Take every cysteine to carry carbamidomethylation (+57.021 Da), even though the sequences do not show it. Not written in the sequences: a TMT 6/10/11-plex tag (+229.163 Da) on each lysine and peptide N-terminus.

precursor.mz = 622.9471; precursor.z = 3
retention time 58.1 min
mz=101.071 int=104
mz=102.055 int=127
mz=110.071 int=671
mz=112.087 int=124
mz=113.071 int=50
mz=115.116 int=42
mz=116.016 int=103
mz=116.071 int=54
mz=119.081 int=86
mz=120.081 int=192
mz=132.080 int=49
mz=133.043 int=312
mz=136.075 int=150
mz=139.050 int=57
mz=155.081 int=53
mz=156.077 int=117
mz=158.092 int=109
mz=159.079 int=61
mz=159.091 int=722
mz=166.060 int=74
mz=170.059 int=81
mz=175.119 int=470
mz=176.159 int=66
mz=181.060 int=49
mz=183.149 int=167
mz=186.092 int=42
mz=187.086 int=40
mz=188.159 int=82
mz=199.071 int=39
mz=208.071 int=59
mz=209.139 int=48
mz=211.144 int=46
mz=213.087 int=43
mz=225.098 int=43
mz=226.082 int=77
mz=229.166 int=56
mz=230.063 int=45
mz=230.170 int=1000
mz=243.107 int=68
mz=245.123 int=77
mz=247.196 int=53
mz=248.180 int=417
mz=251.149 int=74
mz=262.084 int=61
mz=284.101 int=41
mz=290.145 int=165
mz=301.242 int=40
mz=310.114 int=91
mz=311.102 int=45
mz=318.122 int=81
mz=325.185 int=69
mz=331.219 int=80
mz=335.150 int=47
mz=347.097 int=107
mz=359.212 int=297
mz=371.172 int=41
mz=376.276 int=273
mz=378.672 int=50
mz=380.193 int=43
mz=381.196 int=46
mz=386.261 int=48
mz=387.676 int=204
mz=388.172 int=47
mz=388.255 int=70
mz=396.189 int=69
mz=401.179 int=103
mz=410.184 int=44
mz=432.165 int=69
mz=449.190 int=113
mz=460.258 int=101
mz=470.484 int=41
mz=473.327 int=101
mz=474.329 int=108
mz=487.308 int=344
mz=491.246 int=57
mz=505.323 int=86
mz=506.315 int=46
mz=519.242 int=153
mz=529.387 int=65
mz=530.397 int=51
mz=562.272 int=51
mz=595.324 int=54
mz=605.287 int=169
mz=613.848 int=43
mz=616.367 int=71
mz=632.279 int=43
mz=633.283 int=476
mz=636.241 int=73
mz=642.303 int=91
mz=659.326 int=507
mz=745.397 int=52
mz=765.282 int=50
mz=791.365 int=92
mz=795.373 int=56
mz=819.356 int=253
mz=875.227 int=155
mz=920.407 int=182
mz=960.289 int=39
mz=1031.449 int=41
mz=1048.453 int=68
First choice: ECNWQTCPINCR
Assignment confidence: near certain, 99%
Modified residues: only the fixed ones
Chemical formula: C73[13C]4H120N23[15N]O24S3
Monoisotopic mass: 1865.8174 Da
Precursor mass error: +1.1 ppm
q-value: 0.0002
Species: Bos taurus
Observed mass: 1865.819 Da
Stretches of unproven order: none
Ion assignments:
| m/z | ion |
|---|---|
| 175.119 | y1 |
| 335.150 | y2 |
| 449.190 | y3 |
| 225.098 | y3 2+ |
| 562.272 | y4 |
| 659.326 | y5 |
| 410.184 | y6 2+ |
| 920.407 | y7 |
| 359.212 | b1 |
| 519.242 | b2 |
| 633.283 | b3 |
| 819.356 | b4 |
| 1048.453 | b6 |
| 158.092 | y1-NH3 |
| 318.122 | y2-NH3 |
| 432.165 | y3-NH3 |
| 642.303 | y5-NH3 |
| 1031.449 | b6-NH3 |
| 331.219 | a1 |
| 491.246 | a2 |
| 605.287 | a3 |
| 791.365 | a4 |
| 325.185 | int(PIN) |
| 371.172 | int(CPI) |
| 101.071 | imm Q |
| 102.055 | imm E |
| 112.087 | imm R-NH3 |
| 133.043 | imm C(cam) |
| 159.091 | imm W |
| 230.170 | intact tag |

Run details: The sample was sourced from Bos taurus. The study asks how the plasma proteome of dairy cows changes during the transition from late pregnancy to early lactation, and whether it differs between over-conditioned (high body condition score) and normal cows. Plasma from 5 cows per group at days -49, +7 and +21 relative to calving was measured by TMT 10plex quantitative proteomics, with a pooled internal standard in each plex. Plasma proteins reduced (DTT), alkylated (IAA), acetone-precipitated, trypsin-digested, TMT 10plex labelled with a pooled internal standard (126); nano-LC C18 120 min gradient, Q Exactive Plus, positive mode, DDA Top8, HCD. Sample details: strain: Holstein; material: blood plasma. Protease used: trypsin. Measurements were performed with Q Exactive Plus as the instrument.